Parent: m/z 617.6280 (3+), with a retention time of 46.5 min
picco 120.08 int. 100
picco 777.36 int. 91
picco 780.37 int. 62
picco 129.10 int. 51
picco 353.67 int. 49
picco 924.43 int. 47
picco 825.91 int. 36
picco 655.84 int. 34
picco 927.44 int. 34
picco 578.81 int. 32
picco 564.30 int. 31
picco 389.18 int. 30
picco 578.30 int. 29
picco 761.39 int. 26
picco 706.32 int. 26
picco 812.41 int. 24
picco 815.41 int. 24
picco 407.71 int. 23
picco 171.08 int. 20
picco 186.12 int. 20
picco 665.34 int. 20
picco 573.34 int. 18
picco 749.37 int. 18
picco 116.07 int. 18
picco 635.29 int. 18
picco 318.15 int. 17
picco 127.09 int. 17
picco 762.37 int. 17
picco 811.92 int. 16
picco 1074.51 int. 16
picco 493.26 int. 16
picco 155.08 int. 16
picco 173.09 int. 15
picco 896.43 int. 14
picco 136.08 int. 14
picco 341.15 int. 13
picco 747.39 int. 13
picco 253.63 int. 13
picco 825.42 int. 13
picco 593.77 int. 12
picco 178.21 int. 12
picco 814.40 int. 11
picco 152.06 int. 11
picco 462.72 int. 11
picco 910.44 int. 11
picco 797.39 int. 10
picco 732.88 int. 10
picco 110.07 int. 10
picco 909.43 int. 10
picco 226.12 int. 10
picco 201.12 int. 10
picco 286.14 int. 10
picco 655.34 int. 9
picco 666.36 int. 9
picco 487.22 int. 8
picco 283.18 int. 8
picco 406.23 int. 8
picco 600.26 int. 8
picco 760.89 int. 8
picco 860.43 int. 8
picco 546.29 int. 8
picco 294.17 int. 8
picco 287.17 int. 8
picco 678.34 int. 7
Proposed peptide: RHPDEAAFFDTASTGKT - 0.99
Modifications: none
Explained intensity: 58%
Cleavages seen: 11 of 16
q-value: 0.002
Taxon: Homo sapiens
Residues whose order the peaks leave open: R1-H2, P3-D4, T14-T17
Labelled peaks:
120.08  imm(F)
777.36  b7
780.37  y8
353.67  b6^2+
924.43  b8
927.44  y9
564.30  y6
389.18  b7^2+
706.32  b6
186.12  int GK
665.34  y7
749.37  a7
116.07  y2-17^2+
635.29  b5
318.15  b5^2+
762.37  y8-18
1074.51  y10
493.26  y5
155.08  int TA-18
173.09  int TA
896.43  a8
253.63  b4^2+
593.77  b10^2+
462.72  b8^2+
910.44  y9-18 13C
110.07  imm(H)
909.43  y9-18
406.23  y4
546.29  y6-18
294.17  b2
287.17  y3-18

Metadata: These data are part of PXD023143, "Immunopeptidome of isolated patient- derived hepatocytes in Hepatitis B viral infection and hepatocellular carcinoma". Origin (species): Homo sapiens. Sample conditions: extract: HLA-I bound peptides (immunoprecipitation). The peptides were not produced by a protease digestion step. Instrument used: Orbitrap Fusion Lumos. Fragmentation used: HCD.